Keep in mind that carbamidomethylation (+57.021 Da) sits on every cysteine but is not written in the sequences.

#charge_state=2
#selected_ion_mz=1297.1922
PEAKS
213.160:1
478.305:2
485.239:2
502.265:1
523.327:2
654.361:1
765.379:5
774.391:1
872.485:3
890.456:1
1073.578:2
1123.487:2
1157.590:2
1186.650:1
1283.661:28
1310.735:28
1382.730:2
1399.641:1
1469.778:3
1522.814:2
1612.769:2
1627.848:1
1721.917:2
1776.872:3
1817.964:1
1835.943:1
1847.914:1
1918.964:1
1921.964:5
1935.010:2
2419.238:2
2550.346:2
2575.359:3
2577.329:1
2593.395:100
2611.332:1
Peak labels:
485.239	y4-NH3
502.265	y4
654.361	y6-H2O
872.485	y8
1283.661	b11
1310.735	y12
1522.814	y14
1721.917	b15
2593.395	precursor
Top hit: SLIWCVGVRPDPLVESLGLPTER
Reliability: 60%

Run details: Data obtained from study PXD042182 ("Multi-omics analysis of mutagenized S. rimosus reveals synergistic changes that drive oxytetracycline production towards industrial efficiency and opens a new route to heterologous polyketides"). Organism of origin: Streptomyces rimosus subsp. rimosus. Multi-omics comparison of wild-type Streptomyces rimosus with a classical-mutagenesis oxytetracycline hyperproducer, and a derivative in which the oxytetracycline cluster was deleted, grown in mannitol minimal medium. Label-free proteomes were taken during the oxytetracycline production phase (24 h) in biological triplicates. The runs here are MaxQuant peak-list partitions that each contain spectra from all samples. Digestion of the proteins employed trypsin. The spectra were recorded on Q Exactive HF. Fragment peaks have been charge-reduced to 1+ wherever their charge could be determined.